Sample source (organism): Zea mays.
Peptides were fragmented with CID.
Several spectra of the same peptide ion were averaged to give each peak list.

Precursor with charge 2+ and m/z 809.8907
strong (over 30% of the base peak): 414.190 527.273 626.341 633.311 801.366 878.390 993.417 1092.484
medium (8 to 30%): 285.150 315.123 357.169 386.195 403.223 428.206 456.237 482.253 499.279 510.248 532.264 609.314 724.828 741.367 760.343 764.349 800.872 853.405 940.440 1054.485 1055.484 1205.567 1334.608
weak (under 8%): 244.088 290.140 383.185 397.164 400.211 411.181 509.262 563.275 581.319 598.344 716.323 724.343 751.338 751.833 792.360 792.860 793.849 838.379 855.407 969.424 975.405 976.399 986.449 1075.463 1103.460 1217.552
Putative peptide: VANELVDNMTELDR (very high)
PTMs: none
Monoisotopic mass: 1617.7668 Da
Order taken from the database: D13-R14
Fragment annotation: 244.09 = int NE | 285.15 = b3 | 290.14 = y2 | 315.12 = int ANE | 357.17 = int NEL | 386.20 = y3-NH3 | 397.16 = b4-NH3 | 403.22 = y3 | 414.19 = b4 | 428.21 = int ANEL | 456.24 = int NELV | 499.28 = a5 | 509.26 = b5-H2O | 510.25 = b5-NH3 | 527.27 = b5 | 532.26 = y4 | 598.34 = a6 | 609.31 = b6-NH3 | 626.34 = b6 | 633.31 = y5 | 724.34 = b7-NH3 | 724.83 = y12^2 | 741.37 = b7 | 751.34 = y13-H2O^2 | 751.83 = y13-NH3^2 | 760.34 = y13^2 | 764.35 = y6 | 800.87 = prec-H2O^2 | 801.37 = prec-NH3^2 | 838.38 = b8-NH3 | 855.41 = b8 | 878.39 = y7 | 969.42 = b9-NH3 | 975.41 = y8-H2O | 976.40 = y8-NH3 | 986.45 = b9 | 993.42 = y8 | 1075.46 = y9-NH3 | 1092.48 = y9 | 1205.57 = y10 | 1334.61 = y11